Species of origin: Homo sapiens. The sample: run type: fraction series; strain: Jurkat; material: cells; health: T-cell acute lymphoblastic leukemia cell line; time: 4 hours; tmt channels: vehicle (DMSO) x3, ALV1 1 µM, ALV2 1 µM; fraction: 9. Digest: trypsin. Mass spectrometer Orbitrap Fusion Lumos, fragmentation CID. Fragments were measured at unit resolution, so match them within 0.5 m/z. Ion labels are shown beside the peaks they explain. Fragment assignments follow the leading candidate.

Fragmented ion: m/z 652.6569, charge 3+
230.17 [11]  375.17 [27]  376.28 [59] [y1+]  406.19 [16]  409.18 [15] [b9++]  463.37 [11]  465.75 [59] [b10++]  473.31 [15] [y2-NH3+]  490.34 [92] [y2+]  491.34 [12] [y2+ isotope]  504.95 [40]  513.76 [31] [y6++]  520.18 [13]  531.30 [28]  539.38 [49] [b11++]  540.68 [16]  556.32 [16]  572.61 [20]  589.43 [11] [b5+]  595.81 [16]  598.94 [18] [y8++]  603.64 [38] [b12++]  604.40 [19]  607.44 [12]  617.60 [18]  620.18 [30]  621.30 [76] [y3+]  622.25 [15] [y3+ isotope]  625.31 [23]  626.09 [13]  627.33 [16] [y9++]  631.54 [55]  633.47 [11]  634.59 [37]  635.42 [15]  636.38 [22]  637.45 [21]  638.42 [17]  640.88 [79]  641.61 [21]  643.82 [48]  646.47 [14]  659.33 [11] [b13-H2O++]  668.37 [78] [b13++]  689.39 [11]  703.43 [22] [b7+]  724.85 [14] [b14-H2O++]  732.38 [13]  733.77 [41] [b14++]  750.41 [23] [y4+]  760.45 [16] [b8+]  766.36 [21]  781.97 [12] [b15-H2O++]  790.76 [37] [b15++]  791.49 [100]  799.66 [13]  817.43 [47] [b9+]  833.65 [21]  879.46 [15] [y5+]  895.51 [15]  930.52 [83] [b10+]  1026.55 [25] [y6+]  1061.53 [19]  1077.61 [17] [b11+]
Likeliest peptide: (+229.16)-ASSGGGGGGLM(+15.99)EEMNK(+229.16)
Match confidence: 98%
Chemical formula: C73[13C]8H136N20[15N]2O29S2
Theoretical neutral mass: 1954.9494 Da
Precursor error: -0.3 ppm
Bonds covered: 10 of 15
Species: Homo sapiens